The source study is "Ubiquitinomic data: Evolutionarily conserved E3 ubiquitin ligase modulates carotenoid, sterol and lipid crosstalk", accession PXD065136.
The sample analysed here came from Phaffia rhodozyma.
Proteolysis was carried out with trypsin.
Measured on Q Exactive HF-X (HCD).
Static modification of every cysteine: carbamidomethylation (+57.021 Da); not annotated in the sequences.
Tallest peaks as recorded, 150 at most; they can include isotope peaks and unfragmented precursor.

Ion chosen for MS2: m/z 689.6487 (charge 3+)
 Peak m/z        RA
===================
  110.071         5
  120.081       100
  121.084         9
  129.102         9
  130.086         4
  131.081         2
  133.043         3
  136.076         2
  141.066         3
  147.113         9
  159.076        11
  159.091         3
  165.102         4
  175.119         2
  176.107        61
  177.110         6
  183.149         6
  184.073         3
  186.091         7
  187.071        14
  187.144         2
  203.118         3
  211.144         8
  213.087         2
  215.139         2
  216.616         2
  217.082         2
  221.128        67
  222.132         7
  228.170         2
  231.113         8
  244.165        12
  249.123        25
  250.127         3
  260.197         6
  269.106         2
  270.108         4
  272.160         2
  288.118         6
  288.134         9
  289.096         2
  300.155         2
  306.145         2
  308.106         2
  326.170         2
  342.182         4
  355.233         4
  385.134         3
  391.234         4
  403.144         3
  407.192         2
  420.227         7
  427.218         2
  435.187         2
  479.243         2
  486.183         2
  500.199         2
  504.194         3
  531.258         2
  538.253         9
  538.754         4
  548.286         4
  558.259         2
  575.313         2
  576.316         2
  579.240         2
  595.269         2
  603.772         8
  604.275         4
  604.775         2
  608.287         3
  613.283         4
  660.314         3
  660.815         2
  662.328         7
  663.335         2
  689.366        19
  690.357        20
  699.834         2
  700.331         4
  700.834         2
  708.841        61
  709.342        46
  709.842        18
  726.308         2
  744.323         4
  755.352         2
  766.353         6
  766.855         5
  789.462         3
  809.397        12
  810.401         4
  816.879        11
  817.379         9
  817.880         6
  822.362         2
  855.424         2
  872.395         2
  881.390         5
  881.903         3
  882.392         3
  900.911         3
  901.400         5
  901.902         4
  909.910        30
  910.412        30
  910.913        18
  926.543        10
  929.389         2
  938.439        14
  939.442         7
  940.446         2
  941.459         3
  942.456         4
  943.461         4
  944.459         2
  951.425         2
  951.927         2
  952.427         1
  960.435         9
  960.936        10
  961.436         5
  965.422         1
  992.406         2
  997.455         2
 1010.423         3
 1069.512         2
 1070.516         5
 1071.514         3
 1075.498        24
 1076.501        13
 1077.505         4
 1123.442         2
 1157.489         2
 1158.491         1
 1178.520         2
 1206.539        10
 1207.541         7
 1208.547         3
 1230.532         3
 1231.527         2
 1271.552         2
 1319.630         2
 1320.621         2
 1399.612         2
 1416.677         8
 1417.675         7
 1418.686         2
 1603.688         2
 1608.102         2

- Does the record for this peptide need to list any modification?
  No, there is none to report.

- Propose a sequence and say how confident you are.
  1) FTGETDPLMHEFNQCLK (confidence 99%)

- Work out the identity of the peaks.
  - y1, 147.113
- y2, 260.197
- y3, 420.227
- y4, 548.286
- y5, 662.328
- y6, 809.397
- y7, 938.439
- y8, 1075.498
- y8++, 538.253
- y9, 1206.539
- y9++, 603.772
- y10, 1319.630
- y10++, 660.314
- y11, 1416.677
- y11++, 708.841
- y12++, 766.353
- y13++, 816.879
- y15++, 909.910
- y16++, 960.435
- b2, 249.123
- b3, 306.145
- b4, 435.187
- y1-H2O, 129.102
- y1-NH3, 130.086
- y4-NH3, 531.258
- y11-H2O++, 699.834
- y11-NH3++, 700.331
- y14-H2O++, 872.395
- y15-H2O++, 900.911
- y15-NH3++, 901.400
- y16-H2O++, 951.425
- b2-H2O, 231.113
- b3-H2O, 288.134
- a2, 221.128
- a4, 407.192
- int. TG-CO, 131.081
- int. TG-H2O, 141.066
- int. TG, 159.076
- int. PL-CO, 183.149
- int. GE, 187.071
- int. PL, 211.144
- int. DP, 213.087
- int. TD, 217.082
- int. MH, 269.106
- int. TGE-H2O, 270.108
- int. TGE, 288.118
- int. QC, 289.096
- int. DPL, 326.170
- int. PLM, 342.182
- int. GETD, 403.144
- int. TDPL, 427.218
- int. PLMH, 479.243
- int. PLMHE, 608.287
- int. PLMHEF, 755.352
- H immonium, 110.071
- F immonium, 120.081
- C(cam) immonium, 133.043
- F immonium 13C, 121.084
- a2 13C, 222.132
- b2 13C, 250.127
- y8++ 13C, 538.754
- y9++ 13C, 604.275
- y9++ 13C2, 604.775
- y10++ 13C, 660.815
- y5 13C, 663.335
- y11-NH3++ 13C, 700.834
- y11++ 13C, 709.342
- y11++ 13C2, 709.842
- y12++ 13C, 766.855
- y6 13C, 810.401
- y13++ 13C, 817.379
- y13++ 13C2, 817.880
- y15-NH3++ 13C, 901.902
- y15++ 13C, 910.412
- y15++ 13C2, 910.913
- y7 13C, 939.442
- y7 13C2, 940.446
- y16-H2O++ 13C, 951.927
- y16-H2O++ 13C2, 952.427
- y16++ 13C, 960.936
- y16++ 13C2, 961.436
- y8 13C, 1076.501
- y8 13C2, 1077.505
- y9 13C, 1207.541
- y9 13C2, 1208.547
- y11 13C, 1417.675
- y11 13C2, 1418.686

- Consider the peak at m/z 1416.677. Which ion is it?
  The peak at m/z 1416.677 is assigned to y11, which represents the last 11 residues (PLMHEFNQCLK), charge 1+.

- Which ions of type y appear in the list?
  y1, y2, y3, y4, y5, y6, y7, y8, y9, y10, y11, y12, y13, y15 and y16.

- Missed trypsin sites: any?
  Zero.